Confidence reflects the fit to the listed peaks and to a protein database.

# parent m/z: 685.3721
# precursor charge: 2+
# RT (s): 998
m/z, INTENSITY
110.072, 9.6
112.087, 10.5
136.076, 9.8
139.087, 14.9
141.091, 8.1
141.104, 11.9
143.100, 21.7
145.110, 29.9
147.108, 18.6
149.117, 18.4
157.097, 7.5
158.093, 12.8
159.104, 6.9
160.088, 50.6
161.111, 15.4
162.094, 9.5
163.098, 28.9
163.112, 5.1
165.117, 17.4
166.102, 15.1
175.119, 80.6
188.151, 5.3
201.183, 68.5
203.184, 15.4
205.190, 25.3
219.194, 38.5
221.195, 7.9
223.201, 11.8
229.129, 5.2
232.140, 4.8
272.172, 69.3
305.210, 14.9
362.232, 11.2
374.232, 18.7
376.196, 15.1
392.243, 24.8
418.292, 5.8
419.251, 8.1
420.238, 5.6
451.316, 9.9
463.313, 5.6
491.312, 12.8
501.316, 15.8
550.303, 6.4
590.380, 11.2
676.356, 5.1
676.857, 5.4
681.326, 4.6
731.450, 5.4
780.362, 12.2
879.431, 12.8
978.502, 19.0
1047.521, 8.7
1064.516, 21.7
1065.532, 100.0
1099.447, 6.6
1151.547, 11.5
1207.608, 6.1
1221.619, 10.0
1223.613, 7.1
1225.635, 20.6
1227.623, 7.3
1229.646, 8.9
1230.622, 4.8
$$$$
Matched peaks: y1 at 175.119; y3 at 376.196; y6 at 780.362; y7 at 879.431; y8 at 978.502; b1 at 392.243; b2 at 491.312; b3 at 590.380; y1-NH3 at 158.093; a2 at 463.313; precursor-NH3++ at 676.857; immonium R-NH3 at 112.087; whole tag at 305.210
Candidate: (itraq8)-SVVFQESNR, 99%
Modified residues: an iTRAQ 8-plex tag on the N-terminus | Calculated mass: 1368.7304 Da | Bonds covered: 5 of 8 | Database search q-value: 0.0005 | Observed mass: 1368.730 Da | Order taken from the database: F4-E6, S7-N8

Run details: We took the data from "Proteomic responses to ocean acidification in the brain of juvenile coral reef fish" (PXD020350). The sample derives from Acanthochromis polyacanthus. The sample: material: whole brain; time: juvenile, 5 weeks old; extract: protein, tryptic peptides, SCX fractionated; mixed channels: control and elevated CO2 (short-term, long-term, inter-generational) for sensitive and tolerant parental phenotypes. Protein digestion was performed with trypsin. Acquisition instrument: Q Exactive HF.